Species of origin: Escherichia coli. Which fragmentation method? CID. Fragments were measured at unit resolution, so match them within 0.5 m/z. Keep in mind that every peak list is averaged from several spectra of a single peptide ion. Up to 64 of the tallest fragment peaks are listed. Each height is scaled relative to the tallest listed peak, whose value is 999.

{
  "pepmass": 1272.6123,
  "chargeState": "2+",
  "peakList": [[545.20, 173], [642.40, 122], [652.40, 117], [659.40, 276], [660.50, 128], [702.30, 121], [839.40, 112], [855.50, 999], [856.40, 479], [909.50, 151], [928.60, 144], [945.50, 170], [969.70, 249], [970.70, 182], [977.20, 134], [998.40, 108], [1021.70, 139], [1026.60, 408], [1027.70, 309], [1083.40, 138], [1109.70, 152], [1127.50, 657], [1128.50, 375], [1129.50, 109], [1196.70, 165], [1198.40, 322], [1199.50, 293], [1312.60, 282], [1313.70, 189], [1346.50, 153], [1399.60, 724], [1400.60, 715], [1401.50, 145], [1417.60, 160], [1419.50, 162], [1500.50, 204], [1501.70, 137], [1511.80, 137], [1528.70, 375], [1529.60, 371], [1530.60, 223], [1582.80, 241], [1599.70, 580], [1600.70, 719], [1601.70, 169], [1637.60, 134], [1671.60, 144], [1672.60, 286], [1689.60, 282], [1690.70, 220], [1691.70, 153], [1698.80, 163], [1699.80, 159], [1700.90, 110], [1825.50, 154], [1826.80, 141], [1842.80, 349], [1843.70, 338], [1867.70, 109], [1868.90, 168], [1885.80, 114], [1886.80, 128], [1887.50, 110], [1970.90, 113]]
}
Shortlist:
1) DTNATAQGSVAESNATGNPVNLLDGK (prob. 99%)
Modified residues: none
Molecular formula: C103H170N32O43
Calculated mass: 2543.2100 Da
Share of listed intensity explained: 75%
From protein: Inner membrane lipoprotein DcrB (dcrB, P0AEE1)
Location: 24-49
Order not shown by the fragments: D1-T5, G8-S9, G17-N18, P19-V20, L22-K26
Peak assignments: 545.20: y(5) | 659.40: y(6) | 660.50: y(6) M+1 | 702.30: b(7) | 855.50: y(8) | 856.40: y(8) M+1 | 998.40: b(11)-H2O | 1021.70: y(21)++ | 1026.60: y(10) | 1027.70: y(10) M+1 | 1127.50: y(11) | 1128.50: y(11) M+1 | 1198.40: y(12) | 1199.50: y(12) M+1 | 1312.60: y(13) | 1313.70: y(13) M+1 | 1346.50: b(14) | 1399.60: y(14) | 1400.60: y(14) M+1 | 1417.60: b(15) | 1500.50: b(16)-H2O | 1501.70: b(16)-H2O M+1 | 1528.70: y(15) | 1529.60: y(15) M+1 | 1599.70: y(16) | 1600.70: y(16) M+1 | 1671.60: b(18)-H2O | 1672.60: b(18)-NH3 | 1689.60: b(18) | 1690.70: b(18) M+1 | 1698.80: y(17) | 1699.80: y(17) M+1 | 1842.80: y(19) | 1843.70: y(19) M+1 | 1867.70: b(20)-H2O | 1885.80: b(20) | 1886.80: b(20) M+1 | 1970.90: y(20)